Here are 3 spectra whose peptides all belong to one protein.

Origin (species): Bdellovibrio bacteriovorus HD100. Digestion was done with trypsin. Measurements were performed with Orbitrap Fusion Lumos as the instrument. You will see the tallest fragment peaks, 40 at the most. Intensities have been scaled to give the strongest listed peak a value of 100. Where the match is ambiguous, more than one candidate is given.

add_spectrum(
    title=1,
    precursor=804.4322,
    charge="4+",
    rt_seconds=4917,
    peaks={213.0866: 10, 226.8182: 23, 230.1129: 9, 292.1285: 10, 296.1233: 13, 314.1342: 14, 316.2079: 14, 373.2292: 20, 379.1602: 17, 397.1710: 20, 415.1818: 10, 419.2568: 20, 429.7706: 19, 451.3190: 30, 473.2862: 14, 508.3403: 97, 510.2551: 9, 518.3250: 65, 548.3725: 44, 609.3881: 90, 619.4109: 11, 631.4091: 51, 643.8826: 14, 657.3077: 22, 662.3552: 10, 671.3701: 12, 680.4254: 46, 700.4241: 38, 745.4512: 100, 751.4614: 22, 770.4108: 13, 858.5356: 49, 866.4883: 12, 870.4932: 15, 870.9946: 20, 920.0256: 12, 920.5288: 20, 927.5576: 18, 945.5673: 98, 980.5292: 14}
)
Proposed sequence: [+304.2071]-NVLNLSPDTTIEITQYQNDAATGK[+304.2071] [99%]
Annotation: 451.3190 [y1], 508.3403 [y2], 609.3881 [y3], 680.4254 [y4], 751.4614 [y5], 866.4883 [y6], 980.5292 [y7], 419.2568 [b1], 518.3250 [b2], 631.4091 [b3], 745.4512 [b4], 858.5356 [b5], 945.5673 [b6], 927.5576 [b6-H2O], 213.0866 [int. PD], 230.1129 [int. TQ], 292.1285 [int. QY], 296.1233 [int. PDT-H2O], 314.1342 [int. PDT], 415.1818 [int. PDTT], 657.3077 [int. PDTTIE]

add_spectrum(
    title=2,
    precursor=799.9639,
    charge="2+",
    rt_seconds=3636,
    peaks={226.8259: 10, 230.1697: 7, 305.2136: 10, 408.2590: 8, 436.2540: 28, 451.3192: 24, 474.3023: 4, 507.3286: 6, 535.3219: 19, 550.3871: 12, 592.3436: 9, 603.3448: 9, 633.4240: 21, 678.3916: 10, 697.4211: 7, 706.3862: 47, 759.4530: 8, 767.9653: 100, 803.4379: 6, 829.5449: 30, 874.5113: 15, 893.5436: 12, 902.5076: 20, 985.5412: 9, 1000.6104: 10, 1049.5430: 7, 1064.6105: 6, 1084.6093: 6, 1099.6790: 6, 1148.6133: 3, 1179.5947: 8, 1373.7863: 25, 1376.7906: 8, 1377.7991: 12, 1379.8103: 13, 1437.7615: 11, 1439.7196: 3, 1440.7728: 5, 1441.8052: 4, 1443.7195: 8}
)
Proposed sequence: [+304.2071]-MVGNPVM[+15.9949]VK[+304.2071] [99%]
Annotation: 451.3192 [y1], 550.3871 [y2], 697.4211 [y3], 893.5436 [y5], 1064.6105 [y7], 436.2540 [b1], 535.3219 [b2], 592.3436 [b3], 706.3862 [b4], 803.4379 [b5], 902.5076 [b6], 1049.5430 [b7], 1148.6133 [b8], 633.4240 [y3-CH4SO], 829.5449 [y5-CH4SO], 1000.6104 [y7-CH4SO], 1099.6790 [y8-CH4SO], 985.5412 [b7-CH4SO], 1084.6093 [b8-CH4SO], 408.2590 [a1], 507.3286 [a2], 678.3916 [a4], 874.5113 [a6], 767.9653 [parent-CH4SO^2+], 305.2136 [intact tag]

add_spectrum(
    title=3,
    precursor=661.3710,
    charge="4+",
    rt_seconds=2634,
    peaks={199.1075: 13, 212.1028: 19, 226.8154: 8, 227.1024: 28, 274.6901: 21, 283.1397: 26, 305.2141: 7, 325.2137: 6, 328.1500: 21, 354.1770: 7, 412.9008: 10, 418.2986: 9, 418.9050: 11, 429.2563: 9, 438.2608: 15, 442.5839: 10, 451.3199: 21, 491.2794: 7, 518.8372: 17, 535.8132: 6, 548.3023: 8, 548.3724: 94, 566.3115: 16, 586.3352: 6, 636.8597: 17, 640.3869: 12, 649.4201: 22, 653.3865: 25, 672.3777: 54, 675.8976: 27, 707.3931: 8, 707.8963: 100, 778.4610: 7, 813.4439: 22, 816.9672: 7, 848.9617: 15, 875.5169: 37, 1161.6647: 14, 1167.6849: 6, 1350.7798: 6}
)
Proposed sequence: [+304.2071]-K[+304.2071]GEM[+15.9949]TTAAPNAAPETPK[+304.2071] [99%]
Annotation: 451.3199 [y1], 548.3724 [y2], 274.6901 [y2^2+], 649.4201 [y3], 325.2137 [y3^2+], 778.4610 [y4], 875.5169 [y5], 438.2608 [y5^2+], 535.8132 [b4^2+], 586.3352 [b5^2+], 636.8597 [b6^2+], 672.3777 [b7^2+], 707.8963 [b8^2+], 813.4439 [b10^2+], 848.9617 [b11^2+], 429.2563 [y5-H2O^2+], 1350.7798 [b8-CH4SO], 199.1075 [int. TP], 212.1028 [int. PN], 227.1024 [int. PE], 283.1397 [int. APN], 328.1500 [int. PET], 354.1770 [int. AAPN], 305.2141 [intact tag]

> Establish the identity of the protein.
FecR protein domain-containing protein (Bd2642, Q6MJX4).

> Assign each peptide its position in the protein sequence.
NVLNLSPDTTIEITQYQNDAATGK (72-95), MVGNPVMVK (169-177), KGEMTTAAPNAAPETPK (178-194).

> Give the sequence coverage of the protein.
50 of 305 residues (16%).